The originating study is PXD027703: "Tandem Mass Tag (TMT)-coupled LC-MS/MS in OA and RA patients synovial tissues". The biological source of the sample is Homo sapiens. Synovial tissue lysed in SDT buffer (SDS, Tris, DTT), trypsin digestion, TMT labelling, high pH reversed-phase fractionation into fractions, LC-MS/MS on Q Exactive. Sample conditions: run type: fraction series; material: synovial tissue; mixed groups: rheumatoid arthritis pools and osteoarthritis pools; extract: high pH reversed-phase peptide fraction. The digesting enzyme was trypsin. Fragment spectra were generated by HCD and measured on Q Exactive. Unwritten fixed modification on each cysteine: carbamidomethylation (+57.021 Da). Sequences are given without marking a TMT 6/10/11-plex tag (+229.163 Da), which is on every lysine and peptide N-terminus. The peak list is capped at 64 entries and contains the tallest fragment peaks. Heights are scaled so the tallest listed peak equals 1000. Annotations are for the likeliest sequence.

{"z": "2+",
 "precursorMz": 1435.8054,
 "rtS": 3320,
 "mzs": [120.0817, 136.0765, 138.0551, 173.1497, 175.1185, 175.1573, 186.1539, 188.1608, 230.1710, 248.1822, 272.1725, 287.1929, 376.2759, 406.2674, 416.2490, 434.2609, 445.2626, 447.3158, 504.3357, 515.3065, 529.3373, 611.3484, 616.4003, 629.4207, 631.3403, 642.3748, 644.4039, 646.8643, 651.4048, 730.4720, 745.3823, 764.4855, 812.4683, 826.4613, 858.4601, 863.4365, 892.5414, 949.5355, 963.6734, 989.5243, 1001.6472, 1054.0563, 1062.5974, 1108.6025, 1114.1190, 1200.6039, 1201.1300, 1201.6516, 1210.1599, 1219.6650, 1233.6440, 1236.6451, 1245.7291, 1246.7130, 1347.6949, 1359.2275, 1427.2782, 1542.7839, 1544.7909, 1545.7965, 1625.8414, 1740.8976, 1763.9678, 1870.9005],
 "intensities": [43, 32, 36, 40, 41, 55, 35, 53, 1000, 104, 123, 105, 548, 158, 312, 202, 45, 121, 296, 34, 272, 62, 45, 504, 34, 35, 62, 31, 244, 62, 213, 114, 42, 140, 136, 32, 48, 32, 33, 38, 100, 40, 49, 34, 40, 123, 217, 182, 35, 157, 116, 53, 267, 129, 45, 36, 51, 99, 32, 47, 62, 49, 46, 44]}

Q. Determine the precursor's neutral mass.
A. Mass (neutral) 2869.596 Da, computed as (m/z − 1.00728) × 2.

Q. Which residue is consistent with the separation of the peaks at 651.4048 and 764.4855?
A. Between the peaks lies a gap of 113.0807, matching leucine or isoleucine (L/I), for which the residue mass is 113.0841.

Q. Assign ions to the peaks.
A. 376.2759: y1 +K, 447.3158: y2 +A, 504.3357: y3 +G, 651.4048: y4 +F, 764.4855: y5 +L, 892.5414: y6 +Q, 1108.6025: y8 +SE, 1625.8414: y12, 1740.8976: y13 +D, 1114.1190: y15++ +KE, 287.1929: b1 +G, 434.2609: b2 +F, 644.4039: b4 +PI, 1001.6472: b5 +K, 1245.7291: b7 +ED, 1054.0563: b14++, 1219.6650: y9-NH3, 1347.6949: y10-H2O, 1210.1599: y17-H2O++, 416.2490: b2-H2O, 406.2674: a2, 616.4003: a4, 1427.2782: precursor-NH3++, 812.4683: int. PIKED, 120.0817: immonium F, 230.1710: cleaved tag

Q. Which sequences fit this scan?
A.
#1 GFPIKEDFLEQSEQLFGAK | 99%

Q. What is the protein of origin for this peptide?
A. Alpha-2-antiplasmin (SERPINF2, P08697), residues 171 to 189.